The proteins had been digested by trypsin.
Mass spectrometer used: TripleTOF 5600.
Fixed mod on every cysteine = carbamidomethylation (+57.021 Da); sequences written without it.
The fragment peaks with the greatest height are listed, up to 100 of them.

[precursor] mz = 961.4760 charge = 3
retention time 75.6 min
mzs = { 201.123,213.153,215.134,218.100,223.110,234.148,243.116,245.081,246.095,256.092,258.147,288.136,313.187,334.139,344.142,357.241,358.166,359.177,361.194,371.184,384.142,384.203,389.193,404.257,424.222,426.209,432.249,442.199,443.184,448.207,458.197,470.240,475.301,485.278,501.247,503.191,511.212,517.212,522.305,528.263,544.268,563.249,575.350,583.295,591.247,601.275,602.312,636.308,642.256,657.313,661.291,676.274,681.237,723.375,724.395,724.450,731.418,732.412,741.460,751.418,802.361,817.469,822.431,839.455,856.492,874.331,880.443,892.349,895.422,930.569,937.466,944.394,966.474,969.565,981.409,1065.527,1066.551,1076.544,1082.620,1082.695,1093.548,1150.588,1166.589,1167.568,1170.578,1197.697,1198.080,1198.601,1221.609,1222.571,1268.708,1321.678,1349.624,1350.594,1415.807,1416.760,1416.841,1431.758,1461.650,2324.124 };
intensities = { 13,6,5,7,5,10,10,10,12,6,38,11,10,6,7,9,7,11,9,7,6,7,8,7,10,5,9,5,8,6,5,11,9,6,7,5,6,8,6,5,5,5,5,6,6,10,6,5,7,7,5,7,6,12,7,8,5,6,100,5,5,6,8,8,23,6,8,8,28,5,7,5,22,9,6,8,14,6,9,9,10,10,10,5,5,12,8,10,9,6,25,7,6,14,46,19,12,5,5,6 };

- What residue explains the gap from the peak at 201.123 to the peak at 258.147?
  The interval measures 57.024 and matches glycine (G), residue mass 57.021.

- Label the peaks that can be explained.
  432.25 → y3 +KER
741.46 → y6 +PVI
856.49 → y7 +D
969.57 → y8 +L
1197.70 → y10 +DL
1268.71 → y11 +A
1415.81 → y12 +F
1076.54 → y18++
2324.12 → y20 +GD
1198.08 → y21++ +A
201.12 → b2 +TV
258.15 → b3 +G
389.19 → b4 +M
839.46 → y7-NH3
470.24 → b5-H2O
288.14 → internal-VGM
334.14 → internal-FAD
359.18 → internal-GMVA

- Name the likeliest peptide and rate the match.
  TVGMVAGDEESYEVFADLLDPVIKER
ID confidence: 99%
Alternative assignments: none

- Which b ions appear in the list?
  b2, b3 and b4.

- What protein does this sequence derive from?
  creatine kinase (A0A8C7SFL3), residues 116 to 141; the same sequence is also encoded elsewhere (other genes: 10).

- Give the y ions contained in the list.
  y3, y6, y7, y8, y10, y11, y12, y18, y20 and y21.